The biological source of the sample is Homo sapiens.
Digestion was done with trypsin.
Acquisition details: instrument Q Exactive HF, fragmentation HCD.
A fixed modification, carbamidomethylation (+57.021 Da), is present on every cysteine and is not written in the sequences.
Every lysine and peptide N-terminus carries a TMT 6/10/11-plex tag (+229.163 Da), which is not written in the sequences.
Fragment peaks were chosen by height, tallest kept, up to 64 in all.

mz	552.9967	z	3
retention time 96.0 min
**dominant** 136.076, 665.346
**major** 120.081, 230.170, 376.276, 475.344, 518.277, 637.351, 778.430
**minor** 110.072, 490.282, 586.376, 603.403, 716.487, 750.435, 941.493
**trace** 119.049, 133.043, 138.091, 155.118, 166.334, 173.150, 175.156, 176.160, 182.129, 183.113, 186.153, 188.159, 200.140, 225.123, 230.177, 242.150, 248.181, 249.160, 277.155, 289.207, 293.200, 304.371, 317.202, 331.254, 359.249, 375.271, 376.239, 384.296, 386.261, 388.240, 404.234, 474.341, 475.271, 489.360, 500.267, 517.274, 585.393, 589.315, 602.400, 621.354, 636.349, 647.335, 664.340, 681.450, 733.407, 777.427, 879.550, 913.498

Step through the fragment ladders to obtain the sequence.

The uncharged mass of the precursor at m/z 552.9967 (3+) is 1655.968 Da.

Take water plus a proton (19.018) as the start and read the y series from the C-terminus:
y1 376.276: +357.258 = K(+229.16)
y2 475.344: +99.068 = V
y3 603.403: +128.059 = Q
y4 716.487: +113.084 = L/I
y5 879.550: +163.063 = Y
The whole peptide (MH+) lies 777.43 above the last y ion, matching residues not identified by this step

Starting from a proton (1.007), the b series reads from the N-terminus:
b1 317.202: +316.195 = S with the terminal +229.16
b2 404.234: +87.032 = S
b3 518.277: +114.043 = N
b4 665.346: +147.069 = F
b5 778.430: +113.084 = L/I
b6 941.493: +163.063 = Y

SSNFLYLQVK is the matched peptide, and its calculated mass is 1655.965 Da. Caveat: nothing in these steps tells L from I.

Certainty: confident, 99%
Fragment annotation:
120.081 Imm-F
136.076 Imm-Y
230.170 tag ion
242.150 int LQ
249.160 int LY-CO
277.155 int LY
289.207 a1
317.202 b1
359.249 y1-NH3
376.239 a2
376.276 y1
404.234 b2
475.344 y2
490.282 a3
500.267 b3-H2O
518.277 b3
585.393 y3-H2O
586.376 y3-NH3
603.403 y3
637.351 a4
647.335 b4-H2O
665.346 b4
716.487 y4
750.435 a5
778.430 b5
879.550 y5
913.498 a6
941.493 b6